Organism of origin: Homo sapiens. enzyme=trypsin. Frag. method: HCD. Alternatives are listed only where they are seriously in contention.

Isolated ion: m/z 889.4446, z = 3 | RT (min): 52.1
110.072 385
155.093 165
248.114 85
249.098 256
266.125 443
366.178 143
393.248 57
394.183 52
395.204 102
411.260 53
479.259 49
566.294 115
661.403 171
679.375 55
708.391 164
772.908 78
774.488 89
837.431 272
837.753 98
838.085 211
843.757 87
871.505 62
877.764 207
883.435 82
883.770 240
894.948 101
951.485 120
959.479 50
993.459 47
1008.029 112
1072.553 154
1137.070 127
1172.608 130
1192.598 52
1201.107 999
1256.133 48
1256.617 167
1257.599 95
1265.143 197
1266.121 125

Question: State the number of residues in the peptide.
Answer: Residues: 23.

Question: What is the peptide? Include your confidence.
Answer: HQGAEELLDEESRIHATLLEYGR
Estimated confidence: 0.99
Close rivals: none

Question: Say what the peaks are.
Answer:
1201.107	y21^2
266.125	b2
110.072	Imm-H
837.431	y14^2
249.098	b2-NH3
883.770	prec-NH3^3
1265.143	y22^2
1256.617	y22-NH3^2
708.391	y12^2
1072.553	y18^2
1172.608	y20^2
1137.070	y19^2
951.485	y16^2
1008.029	y17^2
395.204	y3
894.948	y15^2
843.757	y22^3
248.114	b2-H2O
883.435	prec-H2O^3
772.908	y13^2
1192.598	y21-NH3^2
394.183	b4
1256.133	y22-H2O^2
993.459	b9